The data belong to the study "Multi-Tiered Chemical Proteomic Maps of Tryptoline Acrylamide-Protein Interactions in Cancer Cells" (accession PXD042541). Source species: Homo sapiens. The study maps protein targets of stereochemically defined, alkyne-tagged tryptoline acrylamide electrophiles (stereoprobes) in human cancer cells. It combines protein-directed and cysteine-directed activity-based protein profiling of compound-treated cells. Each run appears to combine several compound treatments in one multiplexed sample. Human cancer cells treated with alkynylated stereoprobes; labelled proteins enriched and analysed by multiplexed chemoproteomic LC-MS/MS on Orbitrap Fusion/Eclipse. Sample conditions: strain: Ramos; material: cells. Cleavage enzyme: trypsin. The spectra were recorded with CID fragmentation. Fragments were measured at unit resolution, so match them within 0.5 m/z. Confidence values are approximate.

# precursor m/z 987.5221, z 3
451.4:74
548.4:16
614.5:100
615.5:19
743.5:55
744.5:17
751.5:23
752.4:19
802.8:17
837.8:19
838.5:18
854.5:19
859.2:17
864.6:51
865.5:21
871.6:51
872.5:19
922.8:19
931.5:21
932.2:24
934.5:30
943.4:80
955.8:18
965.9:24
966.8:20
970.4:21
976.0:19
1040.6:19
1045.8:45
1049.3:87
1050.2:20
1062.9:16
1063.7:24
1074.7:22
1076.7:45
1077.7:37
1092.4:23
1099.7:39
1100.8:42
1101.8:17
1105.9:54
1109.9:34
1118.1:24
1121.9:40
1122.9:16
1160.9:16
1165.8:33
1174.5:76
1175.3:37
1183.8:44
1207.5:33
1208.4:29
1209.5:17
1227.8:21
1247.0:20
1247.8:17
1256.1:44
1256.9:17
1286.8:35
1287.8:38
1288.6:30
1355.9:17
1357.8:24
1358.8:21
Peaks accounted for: 451.4 [y1 +K(tmtpro)], 614.5 [y2 +Y], 743.5 [y3 +E], 871.6 [y4 +Q], 1099.7 [y6 +LD], 1227.8 [y7 +Q], 943.4 [y13 2+], 1049.3 [y15 2+ +PD], 1105.9 [y16 2+ +L], 751.5 [b7], 864.6 [b8 +L], 1076.7 [b10 +PD], 1286.8 [b12 +PI], 1357.8 [b13 +A], 931.5 [b17 2+], 1045.8 [b19 2+ +LD], 1109.9 [b20 2+ +Q], 1174.5 [b21 2+ +E], 1256.1 [b22 2+ +Y], 854.5 [y4-NH3], 1100.8 [b20-H2O 2+], 1355.9 [y8 or y21 2+], 615.5 [y2 M+1], 744.5 [y3 M+1], 865.5 [b8 M+1], 872.5 [y4 M+1], 1077.7 [b10 M+1], 1358.8 [b13 M+1]
Candidate sequences:
1. IHVQGTDLPDPIATFQQLDQEYK(tmtpro) [almost certain, 99%]
Monoisotopic mass: 2959.5252 Da
Precursor error: +6.5 ppm
Intensity explained: 58%
Backbone bonds with an ion: 11 of 22
Protein: Probable ATP-dependent RNA helicase DDX52 (DDX52, Q9Y2R4)
Measured neutral mass: 2959.544 Da
Order taken from the database: I1-D7, P9-D10, P11-I12, T14-Q16, L18-D19